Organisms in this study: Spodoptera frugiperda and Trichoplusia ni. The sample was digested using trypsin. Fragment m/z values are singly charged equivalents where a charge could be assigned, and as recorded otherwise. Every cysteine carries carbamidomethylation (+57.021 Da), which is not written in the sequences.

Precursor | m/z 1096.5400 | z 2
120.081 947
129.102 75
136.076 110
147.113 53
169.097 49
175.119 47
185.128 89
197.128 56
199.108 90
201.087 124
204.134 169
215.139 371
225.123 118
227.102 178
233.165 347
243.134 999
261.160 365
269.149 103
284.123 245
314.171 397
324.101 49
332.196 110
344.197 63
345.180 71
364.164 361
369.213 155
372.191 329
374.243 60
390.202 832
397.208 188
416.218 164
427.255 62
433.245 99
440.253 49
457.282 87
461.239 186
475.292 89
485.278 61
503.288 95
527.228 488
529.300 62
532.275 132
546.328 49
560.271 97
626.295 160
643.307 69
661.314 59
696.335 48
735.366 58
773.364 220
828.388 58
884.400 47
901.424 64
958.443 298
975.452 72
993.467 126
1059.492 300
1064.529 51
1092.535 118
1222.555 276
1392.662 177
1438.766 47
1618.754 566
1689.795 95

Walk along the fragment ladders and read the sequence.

With m/z 1096.5400 and charge 2+, the precursor has a neutral mass of 2191.065 Da.

From the C-terminus, the y series, with water plus one proton (19.018) as its origin:
y1 147.113: +128.095 = K
y2 204.134: +57.021 = G
y3 364.164: +160.030 = C(+57.02)
y4 527.228: +163.064 = Y
y5 626.295: +99.067 = V
y6 773.364: +147.069 = F
y7 901.424: +128.060 = Q
y8 958.443: +57.019 = G
y9 1059.492: +101.049 = T
y10 1222.555: +163.063 = Y
y12 1392.662: +170.107 = a gap that could be A + V, or G + L/I
y14 1618.754: +226.092 = a gap that could be E + P
y15 1689.795: +71.041 = A
End of the y ladder to MH+: 502.28 = an unassigned stretch

b ions: N-terminus first, starting mass one proton (1.007):
b2 243.134: +242.127 = a gap that could be E + L/I, or K + N
b3 390.202: +147.068 = F
b4 503.288: +113.086 = L/I

From these steps alone: [242.127]FLA[226.092][170.107]YTGQFVYCGK. L is written for L/I.

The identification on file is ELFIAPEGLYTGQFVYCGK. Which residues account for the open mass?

242.127 Da is EL, whose residues add up to 242.127.
226.092 Da is PE, whose residues add up to 226.095.
170.107 Da is GL, whose residues add up to 170.106.
Peptide mass: 2191.066 Da (calculated).

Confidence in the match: 99%
Marked peaks:
120.081 → Imm-F
129.102 → y1-H2O
136.076 → Imm-Y
147.113 → y1
169.097 → int. AP
185.128 → int. IA
199.108 → int. PE-CO
204.134 → y2
215.139 → a2
225.123 → b2-H2O
227.102 → int. PE
233.165 → int. LF-CO
243.134 → b2
261.160 → int. LF
284.123 → int. PEG
324.101 → int. YC
332.196 → int. FIA
364.164 → y3
372.191 → b3-H2O
374.243 → int. LFI
390.202 → b3
397.208 → int. PEGL
475.292 → a4
485.278 → b4-H2O
503.288 → b4
527.228 → y4
560.271 → int. PEGLY
626.295 → y5
661.314 → int. PEGLYT
773.364 → y6
884.400 → y7-NH3
901.424 → y7
958.443 → y8
1059.492 → y9
1222.555 → y10
1392.662 → y12
1618.754 → y14
1689.795 → y15